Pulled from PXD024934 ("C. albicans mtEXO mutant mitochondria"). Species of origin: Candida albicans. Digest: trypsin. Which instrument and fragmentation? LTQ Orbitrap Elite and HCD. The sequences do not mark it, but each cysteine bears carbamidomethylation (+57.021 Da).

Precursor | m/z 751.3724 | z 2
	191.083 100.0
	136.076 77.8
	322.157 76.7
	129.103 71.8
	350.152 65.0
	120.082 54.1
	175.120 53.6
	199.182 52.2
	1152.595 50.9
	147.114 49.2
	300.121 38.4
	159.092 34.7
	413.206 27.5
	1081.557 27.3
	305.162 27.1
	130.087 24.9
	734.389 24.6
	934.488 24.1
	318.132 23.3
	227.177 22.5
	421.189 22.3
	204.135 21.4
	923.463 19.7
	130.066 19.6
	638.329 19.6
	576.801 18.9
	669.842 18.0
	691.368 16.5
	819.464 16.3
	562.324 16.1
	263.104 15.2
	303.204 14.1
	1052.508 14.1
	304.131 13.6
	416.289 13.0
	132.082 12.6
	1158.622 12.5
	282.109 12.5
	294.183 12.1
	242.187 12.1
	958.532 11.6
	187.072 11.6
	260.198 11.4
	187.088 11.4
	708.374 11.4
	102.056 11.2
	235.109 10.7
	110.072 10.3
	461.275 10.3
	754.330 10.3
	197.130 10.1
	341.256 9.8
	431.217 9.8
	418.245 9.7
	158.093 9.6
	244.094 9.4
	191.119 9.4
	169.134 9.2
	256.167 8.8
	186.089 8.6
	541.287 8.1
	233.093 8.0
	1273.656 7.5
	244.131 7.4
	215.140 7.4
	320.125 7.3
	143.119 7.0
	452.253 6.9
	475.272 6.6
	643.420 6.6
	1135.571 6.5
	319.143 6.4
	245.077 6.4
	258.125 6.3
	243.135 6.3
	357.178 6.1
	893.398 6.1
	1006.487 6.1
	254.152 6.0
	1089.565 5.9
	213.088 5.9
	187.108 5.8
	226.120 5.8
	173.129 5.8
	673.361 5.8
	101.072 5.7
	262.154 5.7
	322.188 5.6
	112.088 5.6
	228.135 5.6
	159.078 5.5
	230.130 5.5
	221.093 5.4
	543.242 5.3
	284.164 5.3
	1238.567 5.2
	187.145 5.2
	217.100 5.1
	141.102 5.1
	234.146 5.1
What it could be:
1. YWAFDKETSNIK, 99%
Mods: none
Elemental formula: C70H100N16O21
Explained intensity: 47%
Bonds covered: 10 of 11
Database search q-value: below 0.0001
From protein: Acyl-coenzyme A oxidase (POX1-3, Q5AJD9)
Taxon: Candida albicans
Measured neutral mass: 1500.730 Da
Order not shown by the fragments: S9-N10
Annotation: {"immonium E": 102.06, "immonium F": 120.08, "y1-H2O": 129.10, "y1-NH3": 130.09, "immonium Y": 136.08, "y1": 147.11, "immonium W": 159.09, "y2-H2O": 242.19, "y2": 260.20, "int ETS-H2O": 300.12, "int ETS": 318.13, "a2": 322.16, "b2": 350.15, "b3": 421.19, "y4": 461.28, "y9++": 541.29, "y5": 562.32, "y10++": 576.80, "y11++": 669.84, "y6-H2O": 673.36, "y6": 691.37, "y7": 819.46, "y8": 934.49, "y9": 1081.56, "y10-NH3": 1135.57, "y10": 1152.60}